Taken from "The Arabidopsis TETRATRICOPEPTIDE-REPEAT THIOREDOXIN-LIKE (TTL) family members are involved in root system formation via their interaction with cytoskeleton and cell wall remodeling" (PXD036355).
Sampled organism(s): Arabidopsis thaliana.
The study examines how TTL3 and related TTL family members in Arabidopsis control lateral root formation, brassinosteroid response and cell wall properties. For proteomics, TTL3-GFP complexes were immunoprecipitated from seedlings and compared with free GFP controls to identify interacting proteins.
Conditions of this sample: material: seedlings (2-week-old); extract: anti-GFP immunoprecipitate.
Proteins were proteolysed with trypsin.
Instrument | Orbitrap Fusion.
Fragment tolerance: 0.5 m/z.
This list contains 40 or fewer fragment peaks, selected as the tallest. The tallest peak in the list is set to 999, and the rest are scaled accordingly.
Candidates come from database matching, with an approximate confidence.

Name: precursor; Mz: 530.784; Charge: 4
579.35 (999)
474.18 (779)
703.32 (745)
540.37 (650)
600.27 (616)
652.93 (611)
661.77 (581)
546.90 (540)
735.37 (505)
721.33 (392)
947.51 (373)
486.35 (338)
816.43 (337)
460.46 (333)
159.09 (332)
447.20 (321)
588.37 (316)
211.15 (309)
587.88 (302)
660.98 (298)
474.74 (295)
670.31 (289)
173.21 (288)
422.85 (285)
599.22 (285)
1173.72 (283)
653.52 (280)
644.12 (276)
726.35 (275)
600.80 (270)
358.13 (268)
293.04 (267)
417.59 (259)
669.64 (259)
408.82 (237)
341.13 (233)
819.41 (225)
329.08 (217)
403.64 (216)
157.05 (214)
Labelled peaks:
m/z 341.13: y3 +GHK
m/z 540.37: y5 +AQ
m/z 703.32: y6 +Y
m/z 816.43: y7 +L
m/z 1173.72: y10 +PIF
m/z 417.59: b9^2
m/z 947.51: b10 +L
m/z 474.18: b10^2
m/z 579.35: b12^2 +PI
m/z 652.93: b13^2 +F
m/z 408.82: y7^2 or b9-H2O^2
m/z 644.12: y11^2 or b13-H2O^2
Proposed peptide: GSGGGRPH(cam)ALPIFLYAQGHK, 0.25; alternatively (cam)-GSGGGRPHALPIFLYAQGHK, 0.10
Same sequence; the site is what is uncertain.
Precursor neutral mass: 2119.107 Da